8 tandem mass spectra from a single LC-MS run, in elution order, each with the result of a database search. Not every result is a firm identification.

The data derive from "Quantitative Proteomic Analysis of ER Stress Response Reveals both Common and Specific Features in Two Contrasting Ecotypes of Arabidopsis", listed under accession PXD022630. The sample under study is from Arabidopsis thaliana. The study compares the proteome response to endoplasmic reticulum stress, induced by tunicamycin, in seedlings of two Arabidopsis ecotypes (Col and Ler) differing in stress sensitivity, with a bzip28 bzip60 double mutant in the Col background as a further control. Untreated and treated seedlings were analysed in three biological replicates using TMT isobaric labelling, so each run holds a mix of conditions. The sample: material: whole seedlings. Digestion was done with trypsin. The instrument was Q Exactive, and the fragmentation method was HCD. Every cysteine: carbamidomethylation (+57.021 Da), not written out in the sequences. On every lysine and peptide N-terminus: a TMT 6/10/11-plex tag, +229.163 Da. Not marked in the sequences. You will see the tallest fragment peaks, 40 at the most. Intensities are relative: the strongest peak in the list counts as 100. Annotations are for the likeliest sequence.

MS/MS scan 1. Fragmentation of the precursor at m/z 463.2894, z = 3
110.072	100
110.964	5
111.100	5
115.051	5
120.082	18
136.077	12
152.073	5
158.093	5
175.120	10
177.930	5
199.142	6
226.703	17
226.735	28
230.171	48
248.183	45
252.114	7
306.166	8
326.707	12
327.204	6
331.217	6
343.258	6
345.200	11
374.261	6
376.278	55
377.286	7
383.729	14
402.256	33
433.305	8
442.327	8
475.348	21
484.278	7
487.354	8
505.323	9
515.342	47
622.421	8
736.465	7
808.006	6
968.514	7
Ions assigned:
mz,ion
376.278,y1 +K
475.348,y2 +V
622.421,y3 +F
736.465,y4 +N
331.217,b1 +T
402.256,b2 +A
515.342,b3 +I
326.707,b4^2 +H
383.729,b5^2 +N
374.261,a2
487.354,a3
252.114,int(HN)
110.072,immonium H
120.082,immonium F
230.171,whole tag
327.204,b4^2 iso1
377.286,y1 iso1
Peptide candidates:
- TAIHNFVK (99%)

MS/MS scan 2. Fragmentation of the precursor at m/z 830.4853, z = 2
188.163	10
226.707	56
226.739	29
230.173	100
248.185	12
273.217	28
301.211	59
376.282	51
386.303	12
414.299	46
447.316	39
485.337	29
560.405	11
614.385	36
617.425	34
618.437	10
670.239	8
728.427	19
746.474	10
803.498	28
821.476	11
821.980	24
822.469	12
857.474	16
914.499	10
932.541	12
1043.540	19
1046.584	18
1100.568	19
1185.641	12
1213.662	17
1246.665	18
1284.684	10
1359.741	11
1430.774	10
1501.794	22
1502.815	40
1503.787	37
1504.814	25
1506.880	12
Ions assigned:
mz,ion
376.282,y1 +K
447.316,y2 +A
560.405,y3 +I
617.425,y4 +G
746.474,y5 +E
803.498,y6 +G
932.541,y7 +E
1046.584,y8 +N
1246.665,y10 +AE
1359.741,y11 +L
301.211,b1 +A
414.299,b2 +L
485.337,b3 +A
614.385,b4 +E
728.427,b5 +N
857.474,b6 +E
914.499,b7 +G
1043.540,b8 +E
1100.568,b9 +G
1213.662,b10 +I
1284.684,b11 +A
273.217,a1
386.303,a2
1185.641,a10
821.476,p-H2O^2
821.980,p-NH3^2
230.173,whole tag
618.437,y4 iso1
822.469,p-NH3^2 iso1
Peptide candidates:
- ALAENEGEGIAK (50%)
- ALAENEGEGLAK (50%)
These differ only by I and L, which have the same mass.

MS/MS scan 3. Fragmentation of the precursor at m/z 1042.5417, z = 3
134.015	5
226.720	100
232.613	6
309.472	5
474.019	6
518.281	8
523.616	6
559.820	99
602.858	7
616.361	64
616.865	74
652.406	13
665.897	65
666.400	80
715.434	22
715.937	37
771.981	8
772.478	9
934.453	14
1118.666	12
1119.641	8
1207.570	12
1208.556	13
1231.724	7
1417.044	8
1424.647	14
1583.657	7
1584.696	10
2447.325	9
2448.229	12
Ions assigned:
mz,ion
518.281,y5
934.453,y9
1207.570,y12 +GSE
1583.657,y15 +CSE
559.820,b6^2
1231.724,b7 +L
616.361,b7^2
665.897,b8^2 +V
715.434,b9^2 +V
771.981,b10^2 +L
616.865,b7^2 iso1
666.400,b8^2 iso1
715.937,b9^2 iso1
772.478,b10^2 iso1
1208.556,y12 iso1
Peptide candidates:
- KEGETDLVVLCSEGSESNSQAGQSR (90%)

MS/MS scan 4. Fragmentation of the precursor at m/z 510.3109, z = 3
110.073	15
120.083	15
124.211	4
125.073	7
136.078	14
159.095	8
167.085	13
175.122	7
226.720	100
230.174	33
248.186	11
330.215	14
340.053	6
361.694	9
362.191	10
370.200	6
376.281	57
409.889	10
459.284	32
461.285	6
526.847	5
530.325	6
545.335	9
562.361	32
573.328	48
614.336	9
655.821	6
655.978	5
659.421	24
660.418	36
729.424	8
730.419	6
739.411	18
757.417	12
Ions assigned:
mz,ion
376.281,y1 +K
562.361,y2 +W
659.421,y3 +P
330.215,y3^2
459.284,b2 +TQ
573.328,b3 +N
757.417,b5 +PS
739.411,b5-H2O
545.335,a3
729.424,a5
159.095,immonium W
230.174,whole tag
730.419,a5 iso1
Peptide candidates:
- TQNPSLPWK (99%)

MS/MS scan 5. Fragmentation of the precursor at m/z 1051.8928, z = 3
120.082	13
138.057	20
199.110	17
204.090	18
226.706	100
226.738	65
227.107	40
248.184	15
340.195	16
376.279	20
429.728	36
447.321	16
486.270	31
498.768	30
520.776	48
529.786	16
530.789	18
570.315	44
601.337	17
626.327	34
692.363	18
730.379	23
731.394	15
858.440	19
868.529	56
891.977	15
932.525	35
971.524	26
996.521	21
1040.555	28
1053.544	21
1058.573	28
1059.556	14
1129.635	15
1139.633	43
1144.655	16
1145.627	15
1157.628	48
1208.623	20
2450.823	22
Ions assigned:
mz,ion
376.279,y1 +K
447.321,y2 +A
996.521,y7
498.768,y7^2
601.337,b3 +AYH
730.379,b4 +E
858.440,b5 +Q
429.728,b5^2
971.524,b6 +L
486.270,b6^2
1058.573,b7 +S
529.786,b7^2
1157.628,b8 +V
692.363,b10^2 +PE
891.977,b14^2
1208.623,y9-CH4SO
1040.555,b7-H2O
520.776,b7-H2O^2
1139.633,b8-H2O
570.315,b8-H2O^2
932.525,b15-H2O^2
1129.635,a8
199.110,int(PE-CO)
227.107,int(PE)
340.195,int(PEI)
626.327,int(PEITNA)
120.082,immonium F
731.394,b4 iso1
Peptide candidates:
- AYHEQLSVPEITNAVFEPASM[+15.9949]M[+15.9949]AK (90%)

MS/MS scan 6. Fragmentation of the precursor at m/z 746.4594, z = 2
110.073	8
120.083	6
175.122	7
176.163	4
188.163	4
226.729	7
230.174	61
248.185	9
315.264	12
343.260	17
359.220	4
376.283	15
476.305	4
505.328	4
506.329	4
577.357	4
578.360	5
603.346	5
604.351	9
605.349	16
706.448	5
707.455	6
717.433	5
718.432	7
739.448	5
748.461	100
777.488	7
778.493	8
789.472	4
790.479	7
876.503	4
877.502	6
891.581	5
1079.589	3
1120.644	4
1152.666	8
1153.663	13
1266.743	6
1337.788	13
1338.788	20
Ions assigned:
mz,ion
376.283,y1 +K
505.328,y2 +E
343.260,b1 +I
603.346,b3 +ME
315.264,a1
230.174,whole tag
Peptide candidates:
- IMEIASLEK (90%)

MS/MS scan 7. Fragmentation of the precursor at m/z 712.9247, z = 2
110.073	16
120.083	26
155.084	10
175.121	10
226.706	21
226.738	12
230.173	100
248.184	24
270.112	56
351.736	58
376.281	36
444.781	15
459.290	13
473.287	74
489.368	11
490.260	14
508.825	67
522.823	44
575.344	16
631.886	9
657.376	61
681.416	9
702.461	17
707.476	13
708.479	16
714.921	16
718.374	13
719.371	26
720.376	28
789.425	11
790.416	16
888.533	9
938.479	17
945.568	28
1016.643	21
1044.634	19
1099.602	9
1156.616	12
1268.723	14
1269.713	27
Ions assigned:
mz,ion
376.281,y1 +K
489.368,y2 +L
707.476,y4 +AF
490.260,b2 +ME
718.374,b4 +LD
459.290,y6-H2O^2
575.344,a3
120.083,immonium F
230.173,whole tag
Peptide candidates:
- MELDAFLK (90%)

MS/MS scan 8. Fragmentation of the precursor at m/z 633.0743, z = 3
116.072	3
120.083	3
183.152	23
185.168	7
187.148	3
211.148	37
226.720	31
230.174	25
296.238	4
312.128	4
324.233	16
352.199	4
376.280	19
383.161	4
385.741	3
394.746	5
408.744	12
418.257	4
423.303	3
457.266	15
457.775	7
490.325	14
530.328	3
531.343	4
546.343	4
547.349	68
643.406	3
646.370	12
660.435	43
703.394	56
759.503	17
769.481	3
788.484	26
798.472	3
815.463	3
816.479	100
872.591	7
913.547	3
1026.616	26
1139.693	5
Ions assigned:
mz,ion
376.280,y1 +K
490.325,y2 +N
547.349,y3 +G
660.435,y4 +L
759.503,y5 +V
872.591,y6 +L
418.257,b2 +TS
531.343,b3 +L
643.406,y4-NH3
798.472,b6-NH3
324.233,int(IPL)
423.303,int(PLLV)
230.174,whole tag
Peptide candidates:
- TSLNGIPLLVLGNK (99%)